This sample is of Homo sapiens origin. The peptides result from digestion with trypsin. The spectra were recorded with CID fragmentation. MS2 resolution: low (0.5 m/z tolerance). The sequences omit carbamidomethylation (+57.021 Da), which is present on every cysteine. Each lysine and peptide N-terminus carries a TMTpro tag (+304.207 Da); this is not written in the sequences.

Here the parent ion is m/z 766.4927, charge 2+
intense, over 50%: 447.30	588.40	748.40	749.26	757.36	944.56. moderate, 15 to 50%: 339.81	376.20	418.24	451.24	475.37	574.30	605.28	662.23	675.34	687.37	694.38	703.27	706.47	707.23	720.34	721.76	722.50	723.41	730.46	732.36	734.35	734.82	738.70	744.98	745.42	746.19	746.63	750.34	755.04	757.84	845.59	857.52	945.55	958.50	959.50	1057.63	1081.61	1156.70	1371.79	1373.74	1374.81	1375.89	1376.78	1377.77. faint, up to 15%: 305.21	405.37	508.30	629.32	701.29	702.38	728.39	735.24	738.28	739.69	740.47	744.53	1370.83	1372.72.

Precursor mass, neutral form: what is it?
Multiplying (m/z − 1.00728) by 2 gives a neutral mass of 1530.971 Da.

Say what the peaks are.
451.24 is y1; 588.40 is y2; 687.37 is y3; 857.52 is y5; 958.50 is y6; 1057.63 is y7; 1156.70 is y8; 376.20 is b1; 475.37 is b2; 574.30 is b3; 675.34 is b4; 732.36 is b5; 845.59 is b6; 944.56 is b7; 1081.61 is b8; 447.30 is a2; 757.36 is parent-H2O 2+; 945.55 is b7 isotope; 959.50 is y6 isotope

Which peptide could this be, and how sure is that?
AVVTGLVHK [99%]